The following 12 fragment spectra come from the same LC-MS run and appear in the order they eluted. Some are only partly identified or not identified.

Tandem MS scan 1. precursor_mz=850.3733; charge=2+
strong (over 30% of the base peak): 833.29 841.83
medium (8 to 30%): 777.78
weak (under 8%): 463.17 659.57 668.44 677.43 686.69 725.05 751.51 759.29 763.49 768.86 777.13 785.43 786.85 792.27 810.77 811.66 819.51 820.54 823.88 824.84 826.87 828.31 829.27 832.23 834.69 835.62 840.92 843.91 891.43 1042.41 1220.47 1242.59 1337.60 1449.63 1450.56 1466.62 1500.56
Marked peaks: 841.83 precursor-18^2, 777.78 y14-18^2 or y14-17^2, 792.27 b7-17, 891.43 y8, 1466.62 b13
Candidates:
1. QAEEAEEQSNTNLSK plus a sodium ion in place of a proton (+21.982 Da), site not determined (0.40)
2. something unlisted (0.60)

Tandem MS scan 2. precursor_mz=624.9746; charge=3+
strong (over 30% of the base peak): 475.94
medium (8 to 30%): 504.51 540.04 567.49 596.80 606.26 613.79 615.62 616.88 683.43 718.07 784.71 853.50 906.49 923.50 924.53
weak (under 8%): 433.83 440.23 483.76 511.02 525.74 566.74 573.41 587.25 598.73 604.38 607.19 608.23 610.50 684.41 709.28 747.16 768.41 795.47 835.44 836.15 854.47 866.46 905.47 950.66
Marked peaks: 475.94 y10^2, 504.51 y11^2, 923.50 b11, 540.04 y12^2, 853.50 y9, 567.49 b13^2, 596.80 y13^2, 924.53 b11 13C, 683.43 y7, 606.26 b7-18, 906.49 b11-17, 866.46 b10, 795.47 b9, 440.23 b5, 433.83 b10^2, 854.47 y9 13C, 905.47 b11-18, 950.66 y10, 684.41 y7 13C
Candidates:
1. VGP[Oxidation]P[Oxidation]GPSGNAGPP[Oxidation]GP[Oxidation]P[Oxidation]GPVGK (0.10)
2. VGP[Oxidation]P[Oxidation]GPSGNAGPP[Oxidation]GPP[Oxidation]GP[Oxidation]VGK (0.10)
3. VGPP[Oxidation]GP[Oxidation]SGNAGPP[Oxidation]GP[Oxidation]P[Oxidation]GPVGK (0.05)
4. something unlisted (0.75)

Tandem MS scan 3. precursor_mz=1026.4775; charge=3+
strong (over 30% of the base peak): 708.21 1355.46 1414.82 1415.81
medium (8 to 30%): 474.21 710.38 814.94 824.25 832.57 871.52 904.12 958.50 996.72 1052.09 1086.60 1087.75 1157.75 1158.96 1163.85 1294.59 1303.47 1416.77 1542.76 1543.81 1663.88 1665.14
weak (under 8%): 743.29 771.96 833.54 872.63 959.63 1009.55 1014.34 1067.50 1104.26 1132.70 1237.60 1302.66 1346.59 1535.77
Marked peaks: 708.21 y16^2, 1414.82 y16, 1415.81 y16 13C, 1163.85 y27^2, 958.50 y10, 832.57 b20^2, 1542.76 y18, 1663.88 b20, 1086.60 y12, 871.52 y9, 474.21 y4, 996.72 b24^2, 1543.81 y18 13C, 1087.75 y12 13C, 1157.75 y13, 872.63 y9 13C, 1104.26 b27^2, 959.63 y10 13C, 1237.60 b14, 771.96 y18^2, 1132.70 b28^2, 743.29 y17^2, 1014.34 y24^2, 1535.77 b18, 1302.66 b32^2
Candidates:
1. GPSGAP[Oxidation]GPDGNKGEAGAVGAP[Oxidation]GSAGASGP[Oxidation]GGLP[Oxidation]GER (0.25)
2. GP[Oxidation]SGAPGPDGNKGEAGAVGAP[Oxidation]GSAGASGP[Oxidation]GGLP[Oxidation]GER (0.10)
3. something unlisted (0.65)

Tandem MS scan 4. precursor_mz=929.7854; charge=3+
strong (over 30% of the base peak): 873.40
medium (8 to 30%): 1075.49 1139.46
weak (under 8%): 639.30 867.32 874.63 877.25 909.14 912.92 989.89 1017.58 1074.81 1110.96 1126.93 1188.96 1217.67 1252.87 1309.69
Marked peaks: 873.40 y31^3, 1075.49 y25^2, 1139.46 y27^2, 1188.96 y28^2, 1110.96 y26^2, 639.30 b8
Candidates:
1. GIP[Oxidation]GAVGAP[Oxidation]GPAGASGDRGEAGAAGP[Oxidation]SGPAGPR (0.10)
2. GIP[Oxidation]GAVGAP[Oxidation]GPAGASGDRGEAGAAGPSGP[Oxidation]AGPR (0.10)
3. GIP[Oxidation]GAVGAP[Oxidation]GPAGASGDRGEAGAAGPSGPAGP[Oxidation]R (0.10)
4. something unlisted (0.70)

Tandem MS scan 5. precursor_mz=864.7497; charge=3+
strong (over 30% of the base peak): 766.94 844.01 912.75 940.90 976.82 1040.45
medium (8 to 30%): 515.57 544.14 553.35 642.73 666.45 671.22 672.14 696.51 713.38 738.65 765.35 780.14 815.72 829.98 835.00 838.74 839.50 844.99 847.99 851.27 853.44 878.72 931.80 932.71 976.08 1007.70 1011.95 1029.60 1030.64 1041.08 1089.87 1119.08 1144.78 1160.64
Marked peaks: 940.90 y21^2, 1040.45 y24^2, 515.57 y11^2, 976.08 y22^2, 1029.60 y11, 1089.87 y25^2, 713.38 b9, 1030.64 y11 13C, 553.35 b7-18, 1011.95 y23^2, 932.71 y10
Candidates:
1. GNDGAVGAAGP[Oxidation]P[Oxidation]GPTGPTGPP[Oxidation]GFP[Oxidation]GAVGAK (0.15)
2. GNDGAVGAAGPP[Oxidation]GP[Oxidation]TGPTGPP[Oxidation]GFP[Oxidation]GAVGAK (0.15)
3. something unlisted (0.70)

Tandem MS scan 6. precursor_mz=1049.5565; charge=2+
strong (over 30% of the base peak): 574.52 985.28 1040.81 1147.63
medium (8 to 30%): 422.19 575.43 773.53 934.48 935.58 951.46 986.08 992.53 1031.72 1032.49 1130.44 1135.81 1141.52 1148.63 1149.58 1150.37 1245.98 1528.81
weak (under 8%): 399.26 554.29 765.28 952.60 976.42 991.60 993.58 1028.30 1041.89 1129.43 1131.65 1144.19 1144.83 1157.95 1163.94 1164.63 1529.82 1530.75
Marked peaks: 574.52 y12^2, 1040.81 precursor-18^2, 985.28 y21^2, 1147.63 y12, 1148.63 y12 13C, 934.48 y10, 935.58 y10 13C, 951.46 b10, 1528.81 y16-17, 422.19 b5-18, 773.53 y16^2, 1529.82 y16-17 13C, 554.29 y6, 1164.63 b12, 952.60 b10 13C
Candidates:
1. EGPVGLP[Oxidation]GIDGRP[Oxidation]GPIGPAGPR (0.35)
2. something unlisted (0.65)

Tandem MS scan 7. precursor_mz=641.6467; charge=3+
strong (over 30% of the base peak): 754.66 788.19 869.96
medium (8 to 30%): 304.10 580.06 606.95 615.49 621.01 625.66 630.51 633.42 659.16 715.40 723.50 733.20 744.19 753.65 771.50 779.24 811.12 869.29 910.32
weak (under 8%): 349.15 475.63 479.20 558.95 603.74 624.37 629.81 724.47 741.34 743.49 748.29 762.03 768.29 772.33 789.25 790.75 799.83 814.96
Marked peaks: 788.19 y12^2, 869.29 y13^2, 615.49 y9^2, 659.16 y10^2, 723.50 y11^2, 580.06 y13^3, 811.12 b13^2, 603.74 y14^3, 558.95 y8^2, 349.15 b3
Candidates:
1. NAYEESLEH[Carbamidomethyl]LETFKR (0.25)
2. NAYEESLEHLETFK[Carbamidomethyl]R (0.20)
3. NAYEESLE[Carbamidomethyl]HLETFKR (0.15)
4. NAYEESLEHLE[Carbamidomethyl]TFKR (0.15)
5. something unlisted (0.25)

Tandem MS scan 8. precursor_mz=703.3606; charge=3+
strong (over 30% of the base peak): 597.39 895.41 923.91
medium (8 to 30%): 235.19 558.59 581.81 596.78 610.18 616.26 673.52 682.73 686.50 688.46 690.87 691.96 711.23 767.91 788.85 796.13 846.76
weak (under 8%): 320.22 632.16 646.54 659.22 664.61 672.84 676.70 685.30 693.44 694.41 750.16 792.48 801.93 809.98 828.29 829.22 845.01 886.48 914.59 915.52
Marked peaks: 923.91 y18^2, 895.41 y17^2, 597.39 y17^3, 610.18 b13^2, 767.91 y14^2, 682.73 y12^2, 711.23 y13^2, 846.76 y16^2, 788.85 b16^2, 886.48 y17-18^2
Candidates:
1. NFGPTGIGFGGLTQQ[Deamidated]VEKKE (0.40)
2. NFGPTGIGFGGLTQ[Deamidated]QVEKKE (0.35)
3. something unlisted (0.25)

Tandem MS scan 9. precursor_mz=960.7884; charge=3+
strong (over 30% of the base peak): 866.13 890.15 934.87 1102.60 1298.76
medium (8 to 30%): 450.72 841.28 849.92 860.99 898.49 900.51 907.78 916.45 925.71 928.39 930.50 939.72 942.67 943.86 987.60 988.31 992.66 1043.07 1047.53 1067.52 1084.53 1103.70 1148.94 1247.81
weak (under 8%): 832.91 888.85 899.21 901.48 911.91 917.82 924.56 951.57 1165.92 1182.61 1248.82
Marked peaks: 890.15 y16^2, 1298.76 y25-98^2, 1102.60 b11, 928.39 precursor-98^3, 841.28 y15^2 or y16-98^2, 1148.94 y21^2, 925.71 y17^2, 900.51 y8, 916.45 b9-18 or y17-18^2, 907.78 b18^2, 1103.70 b11 13C, 1067.52 y9, 898.49 b18-18^2, 1047.53 y19^2, 450.72 y8^2, 1084.53 b11-18, 1182.61 b12-17, 901.48 y8 13C
Candidates:
1. SVTSPISDFPAPPPYSAVS[Phospho]PPPEAFSR (0.80)
2. SVTSPISDFPAPPPYS[Phospho]AVSPPPEAFSR (0.10)
3. something unlisted (0.10)

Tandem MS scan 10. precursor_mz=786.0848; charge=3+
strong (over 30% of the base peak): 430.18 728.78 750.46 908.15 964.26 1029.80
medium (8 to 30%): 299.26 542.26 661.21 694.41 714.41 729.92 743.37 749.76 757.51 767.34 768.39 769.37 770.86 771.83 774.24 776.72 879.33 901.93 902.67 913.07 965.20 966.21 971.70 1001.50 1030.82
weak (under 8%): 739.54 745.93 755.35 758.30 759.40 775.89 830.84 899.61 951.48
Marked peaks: 1029.80 y20^2, 750.46 b7-18, 964.26 b18^2, 908.15 y17^2, 430.18 y4, 768.39 b7, 757.51 y7, 542.26 b5, 1001.50 y19^2, 299.26 b2, 769.37 b7 13C, 739.54 y7-18
Candidates:
1. [Carbamidomethyl]-LKGADPEDVITGAFKVLDPEGK (0.20)
2. LK[Carbamidomethyl]GADPEDVITGAFKVLDPEGK (0.15)
3. something unlisted (0.65)

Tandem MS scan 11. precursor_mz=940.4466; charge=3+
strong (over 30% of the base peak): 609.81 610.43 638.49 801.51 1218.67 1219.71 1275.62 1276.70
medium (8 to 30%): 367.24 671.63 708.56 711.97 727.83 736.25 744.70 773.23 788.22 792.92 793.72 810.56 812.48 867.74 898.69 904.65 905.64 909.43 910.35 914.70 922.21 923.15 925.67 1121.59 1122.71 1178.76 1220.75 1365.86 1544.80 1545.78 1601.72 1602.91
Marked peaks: none made
Candidates: unknown

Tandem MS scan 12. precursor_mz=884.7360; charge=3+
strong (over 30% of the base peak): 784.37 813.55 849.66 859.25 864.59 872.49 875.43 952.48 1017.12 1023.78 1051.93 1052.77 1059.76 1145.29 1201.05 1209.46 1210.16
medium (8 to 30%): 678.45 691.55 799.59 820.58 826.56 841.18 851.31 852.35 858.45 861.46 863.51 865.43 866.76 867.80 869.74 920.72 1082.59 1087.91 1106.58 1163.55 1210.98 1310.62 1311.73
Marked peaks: 1145.29 y19^2, 1209.46 y20^2, 872.49 y7, 1051.93 y17^2, 861.46 b8-18 or y21^3, 851.31 a8, 1087.91 y18^2, 1163.55 b10
Candidates:
1. AYEDAAEEFHPYIPFFATFD[Carbamidomethyl]SK (0.25)
2. AYEDAAEEFH[Carbamidomethyl]PYIPFFATFDSK (0.05)
3. something unlisted (0.70)

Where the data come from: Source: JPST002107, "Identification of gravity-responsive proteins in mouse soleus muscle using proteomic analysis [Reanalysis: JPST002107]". Material from Mus musculus was analysed. Experimental condition: strain: C57BL/6J; material: soleus muscle; treatment: hypergravity. Cleavage enzyme: trypsin. MS/MS acquired on LTQ Orbitrap Elite. MS2 resolution: low (0.5 m/z tolerance).